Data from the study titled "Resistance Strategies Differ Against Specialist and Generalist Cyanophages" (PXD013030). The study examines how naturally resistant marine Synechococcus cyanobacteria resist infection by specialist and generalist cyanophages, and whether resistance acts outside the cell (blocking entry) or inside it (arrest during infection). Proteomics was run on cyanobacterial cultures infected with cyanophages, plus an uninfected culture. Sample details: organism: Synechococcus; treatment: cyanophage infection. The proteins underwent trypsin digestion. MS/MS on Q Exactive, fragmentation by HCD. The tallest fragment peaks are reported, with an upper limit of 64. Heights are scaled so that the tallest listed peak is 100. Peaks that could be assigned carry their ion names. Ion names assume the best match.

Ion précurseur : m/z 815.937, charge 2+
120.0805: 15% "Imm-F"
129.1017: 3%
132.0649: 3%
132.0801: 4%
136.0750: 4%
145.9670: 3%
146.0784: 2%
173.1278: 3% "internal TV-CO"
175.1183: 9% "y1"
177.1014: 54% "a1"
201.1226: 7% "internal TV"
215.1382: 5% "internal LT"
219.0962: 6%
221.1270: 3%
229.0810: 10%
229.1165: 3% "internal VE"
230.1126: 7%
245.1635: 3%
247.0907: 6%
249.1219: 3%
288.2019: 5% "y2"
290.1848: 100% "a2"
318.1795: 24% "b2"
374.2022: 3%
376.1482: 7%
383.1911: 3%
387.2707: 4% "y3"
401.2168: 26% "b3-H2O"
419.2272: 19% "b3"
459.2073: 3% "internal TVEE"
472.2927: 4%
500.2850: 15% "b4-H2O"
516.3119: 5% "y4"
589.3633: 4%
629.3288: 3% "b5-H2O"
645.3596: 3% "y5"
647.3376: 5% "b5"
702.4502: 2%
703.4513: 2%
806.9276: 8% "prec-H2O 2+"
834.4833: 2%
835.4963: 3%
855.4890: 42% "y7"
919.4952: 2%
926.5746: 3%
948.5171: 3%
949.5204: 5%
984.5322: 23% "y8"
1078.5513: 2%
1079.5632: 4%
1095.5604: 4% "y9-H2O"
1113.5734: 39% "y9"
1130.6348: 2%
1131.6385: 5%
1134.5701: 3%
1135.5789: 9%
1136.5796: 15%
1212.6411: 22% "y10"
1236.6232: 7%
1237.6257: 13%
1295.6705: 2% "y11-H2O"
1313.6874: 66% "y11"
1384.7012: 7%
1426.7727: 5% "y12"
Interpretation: [Carbamidomethyl]-FLTVEEPLEEVLR (prob. 80%) / other (prob. 20%)
Neutral mass: 1629.859 Da